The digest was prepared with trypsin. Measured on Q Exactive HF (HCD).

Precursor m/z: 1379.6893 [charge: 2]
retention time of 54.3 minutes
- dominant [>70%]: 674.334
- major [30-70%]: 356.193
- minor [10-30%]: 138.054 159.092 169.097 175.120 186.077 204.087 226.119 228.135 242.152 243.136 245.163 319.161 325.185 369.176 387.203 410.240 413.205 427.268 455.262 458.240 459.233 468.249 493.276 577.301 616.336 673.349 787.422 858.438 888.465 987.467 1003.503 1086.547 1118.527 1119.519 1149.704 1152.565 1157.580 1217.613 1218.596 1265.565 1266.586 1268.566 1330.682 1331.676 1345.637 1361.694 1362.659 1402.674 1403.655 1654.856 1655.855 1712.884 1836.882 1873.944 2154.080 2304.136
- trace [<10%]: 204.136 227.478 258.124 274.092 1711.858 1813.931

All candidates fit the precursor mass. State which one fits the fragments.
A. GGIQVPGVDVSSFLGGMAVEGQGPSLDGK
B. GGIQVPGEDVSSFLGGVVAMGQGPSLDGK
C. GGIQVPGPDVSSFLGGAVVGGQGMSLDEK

Answer: A
Matched b and y ions by option: 16 for A, 10 for B and 6 for C.

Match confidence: very strong
Fragment matches: b4 at 356.193, y9 at 858.438, y15 at 1402.674, b3 at 228.135, y7 at 673.349, y24²⁺ at 1152.565, y10 at 987.467, y24 at 2304.136, b18-H2O iso1 at 1655.855, y11 at 1086.547, internal PGVDV at 468.249, y12 at 1157.580, y19 at 1836.882, b5 at 455.262, internal PGVD at 369.176, y3 at 319.161, y6 at 616.336, y14 at 1345.637, internal QVP at 325.185, a5 at 427.268, internal PSLD at 413.205, b18-H2O at 1654.856, y2 at 204.136